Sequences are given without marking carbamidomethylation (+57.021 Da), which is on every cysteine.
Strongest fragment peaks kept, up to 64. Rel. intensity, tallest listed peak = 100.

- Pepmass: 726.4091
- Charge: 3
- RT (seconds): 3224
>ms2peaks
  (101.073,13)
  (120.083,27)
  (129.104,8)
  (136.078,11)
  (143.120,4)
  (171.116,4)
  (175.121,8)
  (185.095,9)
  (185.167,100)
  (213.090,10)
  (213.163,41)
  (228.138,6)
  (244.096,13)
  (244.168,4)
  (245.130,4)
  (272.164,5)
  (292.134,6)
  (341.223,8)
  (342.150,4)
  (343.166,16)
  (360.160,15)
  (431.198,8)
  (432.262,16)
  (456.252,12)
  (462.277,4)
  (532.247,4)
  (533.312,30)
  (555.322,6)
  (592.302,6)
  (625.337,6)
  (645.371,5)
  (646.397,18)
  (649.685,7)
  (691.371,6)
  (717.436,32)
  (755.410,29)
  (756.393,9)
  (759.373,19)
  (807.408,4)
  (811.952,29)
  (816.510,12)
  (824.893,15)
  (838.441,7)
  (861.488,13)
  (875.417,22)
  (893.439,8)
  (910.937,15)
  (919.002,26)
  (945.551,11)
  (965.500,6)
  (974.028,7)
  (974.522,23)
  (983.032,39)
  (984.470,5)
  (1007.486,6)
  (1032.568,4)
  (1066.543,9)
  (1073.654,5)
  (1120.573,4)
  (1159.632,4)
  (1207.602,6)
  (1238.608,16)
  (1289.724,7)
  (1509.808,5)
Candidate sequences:
1. LVQDVLGYTDKEVAITGLSR (0.99)
Precursor mass error: +14.5 ppm | Cleavages seen: 15 of 19 | Protein's organism: Carnobacterium divergens | Measured neutral mass: 2176.205 Da | Order taken from the database: G7-Y8, T9-D10, G17-S19
Ion assignments: 101.073 [Q immonium], 136.078 [Y immonium], 143.120 [int. LG-CO], 171.116 [int. LG], 175.121 [y1], 185.167 [a2], 213.163 [b2], 228.138 [int. VQ], 244.096 [int. QD], 245.130 [y2-NH3], 272.164 [int. ITG], 341.223 [b3], 343.166 [int. VQD], 432.262 [y4], 456.252 [b4], 533.312 [y5], 555.322 [b5], 645.371 [y12++], 646.397 [y6], 717.436 [y7], 755.410 [y14++], 811.952 [y15++], 816.510 [y8], 861.488 [y16++], 919.002 [y17++], 945.551 [y9], 974.028 [y18-H2O++], 974.522 [y18-NH3++], 983.032 [y18++], 1032.568 [y19++], 1073.654 [y10], 1289.724 [y12], 1509.808 [y14]

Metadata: Digestion of the proteins employed trypsin. Which instrument and fragmentation? Q Exactive HF-X and HCD.